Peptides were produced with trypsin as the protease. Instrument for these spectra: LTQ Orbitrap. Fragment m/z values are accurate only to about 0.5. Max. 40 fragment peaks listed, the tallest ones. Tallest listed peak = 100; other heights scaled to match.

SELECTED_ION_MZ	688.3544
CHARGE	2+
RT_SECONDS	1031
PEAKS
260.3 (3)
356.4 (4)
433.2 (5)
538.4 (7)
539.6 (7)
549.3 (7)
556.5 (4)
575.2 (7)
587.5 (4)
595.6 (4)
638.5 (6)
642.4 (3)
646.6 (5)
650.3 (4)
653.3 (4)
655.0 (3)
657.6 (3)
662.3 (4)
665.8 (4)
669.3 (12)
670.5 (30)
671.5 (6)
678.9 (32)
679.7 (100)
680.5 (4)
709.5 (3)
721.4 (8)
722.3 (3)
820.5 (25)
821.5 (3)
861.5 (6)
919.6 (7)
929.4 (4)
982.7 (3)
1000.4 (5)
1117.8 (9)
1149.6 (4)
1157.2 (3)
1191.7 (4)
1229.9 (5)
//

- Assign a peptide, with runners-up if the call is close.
  LAGNTVVATC[Carbamidomethyl]GGGAK (confidence 99%)

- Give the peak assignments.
  356.4  b4
538.4  b6-H2O
549.3  y6
556.5  b6
638.5  b7-NH3
650.3  y7
679.7  parent-H2O(2+)
709.5  b8-NH3
721.4  y8
722.3  y8 isotope
820.5  y9
821.5  y9 isotope
919.6  y10
1191.7  y13

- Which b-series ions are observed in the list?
  b4 and b6.

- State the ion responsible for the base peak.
  What appears at m/z 679.7 is parent-H2O(2+), namely the whole peptide after loss of water.